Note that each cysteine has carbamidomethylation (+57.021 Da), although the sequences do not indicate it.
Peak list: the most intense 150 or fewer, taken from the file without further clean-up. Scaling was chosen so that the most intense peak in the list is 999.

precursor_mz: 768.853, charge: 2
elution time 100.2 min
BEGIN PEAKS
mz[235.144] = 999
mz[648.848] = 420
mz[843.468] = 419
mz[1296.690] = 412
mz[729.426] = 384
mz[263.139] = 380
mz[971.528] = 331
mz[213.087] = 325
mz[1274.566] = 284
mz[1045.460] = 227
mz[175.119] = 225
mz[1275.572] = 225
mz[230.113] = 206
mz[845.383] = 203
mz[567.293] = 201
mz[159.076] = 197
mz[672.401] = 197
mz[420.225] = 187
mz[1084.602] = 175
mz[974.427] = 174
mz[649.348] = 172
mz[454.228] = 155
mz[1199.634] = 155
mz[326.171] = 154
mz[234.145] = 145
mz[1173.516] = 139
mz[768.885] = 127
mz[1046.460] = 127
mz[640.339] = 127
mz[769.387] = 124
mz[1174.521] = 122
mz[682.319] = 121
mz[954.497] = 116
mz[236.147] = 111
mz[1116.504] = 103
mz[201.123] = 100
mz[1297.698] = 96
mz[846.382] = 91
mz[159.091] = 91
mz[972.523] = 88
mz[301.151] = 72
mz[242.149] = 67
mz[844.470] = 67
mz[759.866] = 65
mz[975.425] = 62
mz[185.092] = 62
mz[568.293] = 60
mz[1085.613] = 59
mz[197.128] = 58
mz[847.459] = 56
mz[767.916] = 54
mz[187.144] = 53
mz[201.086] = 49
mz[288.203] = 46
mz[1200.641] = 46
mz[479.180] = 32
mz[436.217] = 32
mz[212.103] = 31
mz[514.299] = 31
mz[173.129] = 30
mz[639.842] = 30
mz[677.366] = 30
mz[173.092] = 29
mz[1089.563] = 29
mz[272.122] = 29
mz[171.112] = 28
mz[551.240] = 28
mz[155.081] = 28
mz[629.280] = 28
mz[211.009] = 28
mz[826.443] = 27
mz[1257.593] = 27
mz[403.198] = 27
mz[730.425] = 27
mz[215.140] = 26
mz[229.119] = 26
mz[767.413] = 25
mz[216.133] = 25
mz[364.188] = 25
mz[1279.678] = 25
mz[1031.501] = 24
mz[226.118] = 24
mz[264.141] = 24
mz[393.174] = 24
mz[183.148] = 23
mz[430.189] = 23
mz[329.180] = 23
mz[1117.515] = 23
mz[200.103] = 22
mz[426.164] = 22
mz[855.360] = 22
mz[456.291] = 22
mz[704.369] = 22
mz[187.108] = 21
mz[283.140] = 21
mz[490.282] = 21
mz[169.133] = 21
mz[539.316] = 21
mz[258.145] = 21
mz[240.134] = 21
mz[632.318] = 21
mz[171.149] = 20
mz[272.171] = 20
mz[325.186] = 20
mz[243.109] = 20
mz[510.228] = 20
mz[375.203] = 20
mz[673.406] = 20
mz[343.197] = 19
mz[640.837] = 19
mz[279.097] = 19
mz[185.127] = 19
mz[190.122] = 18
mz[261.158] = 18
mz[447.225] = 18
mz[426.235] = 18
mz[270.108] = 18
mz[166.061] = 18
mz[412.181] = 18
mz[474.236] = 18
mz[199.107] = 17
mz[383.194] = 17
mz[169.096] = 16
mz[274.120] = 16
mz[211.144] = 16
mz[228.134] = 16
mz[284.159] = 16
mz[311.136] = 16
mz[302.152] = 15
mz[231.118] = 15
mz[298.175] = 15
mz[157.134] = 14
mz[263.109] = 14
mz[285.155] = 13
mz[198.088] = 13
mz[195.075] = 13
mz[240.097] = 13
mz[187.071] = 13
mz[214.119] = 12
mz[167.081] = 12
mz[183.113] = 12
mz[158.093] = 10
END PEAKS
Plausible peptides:
* YVTGAAEYDFWSK (99%)
Mods: none
Calculated monoisotopic mass: 1535.6933 Da
Share of listed intensity explained: 42%
Bonds covered: 10 of 12
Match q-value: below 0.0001
Protein: Metallo-beta-lactamase family protein (SPO0429, Q5LWB3)
Measured neutral mass: 1535.691 Da
Ions assigned: immonium W at 159.09; int. GAA at 200.10; int. TGA-H2O at 212.10; y2-H2O at 216.13; int. TGA at 230.11; int. TGA+i at 231.12; y2 at 234.15; a2 at 235.14; a2+i at 236.15; int. VTG-H2O at 240.13; int. VTG at 258.15; b2 at 263.14; b2+i at 264.14; int. AAE at 272.12; int. TGAA at 301.15; int. TGAA+i at 302.15; int. VTGA at 329.18; b3 at 364.19; b4-H2O at 403.20; y3 at 420.23; int. YDF at 426.16; b5-H2O at 474.24; int. AEYD at 479.18; y4 at 567.29; y4+i at 568.29; y11-NH3(2+) at 629.28; y5 at 682.32; y6 at 845.38; y6+i at 846.38; y7 at 974.43; y7+i at 975.43; y8 at 1045.46; y8+i at 1046.46; y9 at 1116.50; y9+i at 1117.52; y10 at 1173.52; y10+i at 1174.52; y11 at 1274.57; y11+i at 1275.57
Probably mixed in: AGLPDLQNGPSSLIR/2 at m/z 769.42, with y1 at 175.12; b3 at 242.15; y2 at 288.20; b5 at 454.23; y6 at 672.40; y7 at 729.43; y8 at 843.47; y9 at 971.53; y11 at 1199.63; y12 at 1296.69

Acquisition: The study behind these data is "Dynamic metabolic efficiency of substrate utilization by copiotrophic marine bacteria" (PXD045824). Species in the dataset: Alteromonas macleodii and Ruegeria pomeroyi DSS-3. Conditions of this sample: strain: DSS-3; material: cells; medium: acetate. Digestion protease: trypsin. Data acquired on Orbitrap Fusion.